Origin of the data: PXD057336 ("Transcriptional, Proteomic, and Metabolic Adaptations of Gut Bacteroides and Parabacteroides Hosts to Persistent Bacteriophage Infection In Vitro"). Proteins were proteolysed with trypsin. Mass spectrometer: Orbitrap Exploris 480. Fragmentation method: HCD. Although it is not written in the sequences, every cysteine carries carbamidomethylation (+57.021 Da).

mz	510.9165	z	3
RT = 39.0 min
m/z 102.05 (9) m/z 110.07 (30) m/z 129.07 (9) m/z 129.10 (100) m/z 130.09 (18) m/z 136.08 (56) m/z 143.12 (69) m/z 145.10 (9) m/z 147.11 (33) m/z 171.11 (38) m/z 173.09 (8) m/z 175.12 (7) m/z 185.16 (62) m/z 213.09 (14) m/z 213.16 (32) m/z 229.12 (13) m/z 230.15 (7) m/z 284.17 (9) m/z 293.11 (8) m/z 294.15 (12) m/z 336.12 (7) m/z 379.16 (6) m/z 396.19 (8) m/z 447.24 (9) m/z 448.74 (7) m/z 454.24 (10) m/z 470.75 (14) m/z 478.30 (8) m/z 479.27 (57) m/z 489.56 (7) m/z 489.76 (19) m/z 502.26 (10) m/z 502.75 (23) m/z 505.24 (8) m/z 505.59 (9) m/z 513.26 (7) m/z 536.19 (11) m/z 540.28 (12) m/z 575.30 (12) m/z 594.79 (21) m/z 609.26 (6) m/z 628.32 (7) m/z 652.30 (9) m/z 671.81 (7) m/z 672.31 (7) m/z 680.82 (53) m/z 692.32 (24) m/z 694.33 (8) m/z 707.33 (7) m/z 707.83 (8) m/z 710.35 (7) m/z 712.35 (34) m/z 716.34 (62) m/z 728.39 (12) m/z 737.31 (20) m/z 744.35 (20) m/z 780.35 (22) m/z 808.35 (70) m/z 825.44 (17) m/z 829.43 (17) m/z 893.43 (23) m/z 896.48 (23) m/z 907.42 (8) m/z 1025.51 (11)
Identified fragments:
- 147.11: y1
- 284.17: y2
- 447.24: y3
- 575.30: y4
- 712.35: y5
- 825.44: y6
- 896.48: y7
- 448.74: y7(2+)
- 1025.51: y8
- 513.26: y8(2+)
- 594.79: y9(2+)
- 652.30: y10(2+)
- 680.82: y11(2+)
- 716.34: y12(2+)
- 171.11: b2
- 129.10: y1-18
- 130.09: y1-17
- 671.81: y11-18(2+)
- 672.31: y11-17(2+)
- 707.33: y12-18(2+)
- 707.83: y12-17(2+)
- 143.12: a2
- 505.24: prec-17(3+)
- 129.07: int. AG
- 293.11: int. YE
- 336.12: int. GDY
- 102.05: imm. E
- 110.07: imm. H
- 136.08: imm. Y
Potential peptides:
1) VAGDYEAIHQYHK, confident, 99%
Calculated mass: 1529.7263 Da
Intensity explained: 53%
Cleavages seen: 12 of 12
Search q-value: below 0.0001
Precursor neutral mass: 1529.728 Da
Order not fixed by the main ion series: none